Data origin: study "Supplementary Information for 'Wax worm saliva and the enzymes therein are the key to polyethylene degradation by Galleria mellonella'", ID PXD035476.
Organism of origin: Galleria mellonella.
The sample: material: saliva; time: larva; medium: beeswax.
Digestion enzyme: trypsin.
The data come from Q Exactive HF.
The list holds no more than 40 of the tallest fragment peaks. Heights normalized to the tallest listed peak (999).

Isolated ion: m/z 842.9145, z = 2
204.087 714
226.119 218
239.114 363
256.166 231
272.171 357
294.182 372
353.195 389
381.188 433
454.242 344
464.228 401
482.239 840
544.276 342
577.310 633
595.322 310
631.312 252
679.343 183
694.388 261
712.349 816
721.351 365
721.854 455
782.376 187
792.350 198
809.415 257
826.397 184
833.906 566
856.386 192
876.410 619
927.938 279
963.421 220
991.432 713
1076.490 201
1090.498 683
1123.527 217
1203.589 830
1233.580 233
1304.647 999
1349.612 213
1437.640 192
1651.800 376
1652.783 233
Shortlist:
1. GSVHTLVDGSTSYSFK	almost certain, 99%
Modifications: none | Monoisotopic mass: 1683.8104 Da | Intensity explained: 74% | From protein: Carboxylic ester hydrolase (LOC113510373, A0A6J1W9F9) | Protein positions: 43-58 | Species: Galleria mellonella | Measured neutral mass: 1683.814 Da | Residues whose order the peaks leave open: G1-V3, G9-T11, Y13-S14, F15-K16
Labelled peaks:
294.182	y2
544.276	y4
631.312	y5
876.410	y8
991.432	y9
1090.498	y10
1203.589	y11
1304.647	y12
721.351	y13++
381.188	b4
482.239	b5
595.322	b6
694.388	b7
809.415	b8
712.349	y13-H2O++
226.119	b3-H2O
464.228	b5-H2O
577.310	b6-H2O
1123.527	b12-H2O
353.195	a4
454.242	a5
833.906	parent-H2O++
239.114	int. HT
721.854	y13++ iso1